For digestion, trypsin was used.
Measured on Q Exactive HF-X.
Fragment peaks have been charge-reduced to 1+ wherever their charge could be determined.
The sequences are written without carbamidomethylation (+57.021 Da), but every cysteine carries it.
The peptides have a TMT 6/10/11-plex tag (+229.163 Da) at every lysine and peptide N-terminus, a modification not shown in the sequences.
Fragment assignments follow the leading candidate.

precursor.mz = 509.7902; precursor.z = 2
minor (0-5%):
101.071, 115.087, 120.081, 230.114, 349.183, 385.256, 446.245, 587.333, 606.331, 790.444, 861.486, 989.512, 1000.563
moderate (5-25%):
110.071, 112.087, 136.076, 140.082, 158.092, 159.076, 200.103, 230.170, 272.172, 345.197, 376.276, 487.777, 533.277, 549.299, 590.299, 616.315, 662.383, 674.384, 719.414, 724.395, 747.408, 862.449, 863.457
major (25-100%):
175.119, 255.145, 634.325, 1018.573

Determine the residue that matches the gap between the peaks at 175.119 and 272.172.
The difference is 97.053, which corresponds to proline (P), residue mass 97.053.

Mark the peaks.
112.087  immonium R-NH3
158.092  y(1)-NH3
175.119  y(1)
230.170  intact tag
255.145  y(2)-NH3
272.172  y(2)
345.197  b(1)
385.256  y(3)
533.277  b(3)
606.331  a(4)
616.315  b(4)-H2O
634.325  b(4)
674.384  y(6)
719.414  a(5)
747.408  b(5)
1018.573  prec

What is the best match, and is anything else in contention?
- N[Deamidated]STTLPR 0.98

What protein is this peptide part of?
Vasodilator-stimulated phosphoprotein (VASP, P50552), residues 313 to 319.

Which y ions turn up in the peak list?
y1, y2, y3 and y6.